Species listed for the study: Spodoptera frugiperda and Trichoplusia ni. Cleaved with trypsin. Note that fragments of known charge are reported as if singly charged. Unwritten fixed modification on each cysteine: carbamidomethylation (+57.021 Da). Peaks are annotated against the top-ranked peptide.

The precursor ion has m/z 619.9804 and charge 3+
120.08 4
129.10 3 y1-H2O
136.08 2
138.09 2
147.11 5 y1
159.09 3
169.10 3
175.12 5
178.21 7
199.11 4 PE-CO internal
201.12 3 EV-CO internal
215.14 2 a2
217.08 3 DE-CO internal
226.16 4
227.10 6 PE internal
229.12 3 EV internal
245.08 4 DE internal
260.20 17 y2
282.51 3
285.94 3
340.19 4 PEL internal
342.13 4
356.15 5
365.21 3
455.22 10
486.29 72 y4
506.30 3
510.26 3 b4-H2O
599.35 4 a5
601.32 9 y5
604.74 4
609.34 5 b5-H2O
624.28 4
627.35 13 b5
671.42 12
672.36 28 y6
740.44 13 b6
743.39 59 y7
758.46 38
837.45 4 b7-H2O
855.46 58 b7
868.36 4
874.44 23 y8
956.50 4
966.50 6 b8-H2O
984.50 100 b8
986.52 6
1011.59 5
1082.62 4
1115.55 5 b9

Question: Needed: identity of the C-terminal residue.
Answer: K, lysine.

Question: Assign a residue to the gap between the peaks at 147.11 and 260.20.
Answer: Observed difference: 113.09. Matching residue: leucine or isoleucine (L/I). Residue mass: 113.08.

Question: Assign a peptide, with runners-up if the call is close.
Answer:
1) ELREVLDEMAADPELK, 99%